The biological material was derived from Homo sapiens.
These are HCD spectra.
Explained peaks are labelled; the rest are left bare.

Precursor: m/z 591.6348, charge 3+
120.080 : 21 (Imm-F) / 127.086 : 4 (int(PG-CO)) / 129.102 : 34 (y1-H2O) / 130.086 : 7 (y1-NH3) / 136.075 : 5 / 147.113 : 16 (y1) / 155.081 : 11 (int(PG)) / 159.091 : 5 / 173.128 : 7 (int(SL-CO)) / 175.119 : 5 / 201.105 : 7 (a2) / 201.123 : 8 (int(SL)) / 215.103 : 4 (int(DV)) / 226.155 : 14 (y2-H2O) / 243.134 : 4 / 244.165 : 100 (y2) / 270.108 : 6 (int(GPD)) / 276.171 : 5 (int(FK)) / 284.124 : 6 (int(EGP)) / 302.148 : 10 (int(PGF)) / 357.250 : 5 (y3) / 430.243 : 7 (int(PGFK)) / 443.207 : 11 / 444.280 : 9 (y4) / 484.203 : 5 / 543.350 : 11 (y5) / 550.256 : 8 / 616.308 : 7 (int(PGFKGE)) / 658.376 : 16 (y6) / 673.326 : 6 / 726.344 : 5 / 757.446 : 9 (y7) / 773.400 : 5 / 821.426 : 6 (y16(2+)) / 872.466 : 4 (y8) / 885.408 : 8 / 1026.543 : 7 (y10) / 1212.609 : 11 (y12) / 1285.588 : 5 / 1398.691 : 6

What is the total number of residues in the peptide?
17 residues long.

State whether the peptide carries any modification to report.
No.

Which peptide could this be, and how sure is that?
{"MPGFKGEGPDVDVSLPK": 0.99}

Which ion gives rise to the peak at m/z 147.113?
That's y1 at m/z 147.113, in other words the last residue (K), charge 1+.

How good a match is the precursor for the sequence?
The m/z calculates to 591.6344, so the error is +0.6 ppm.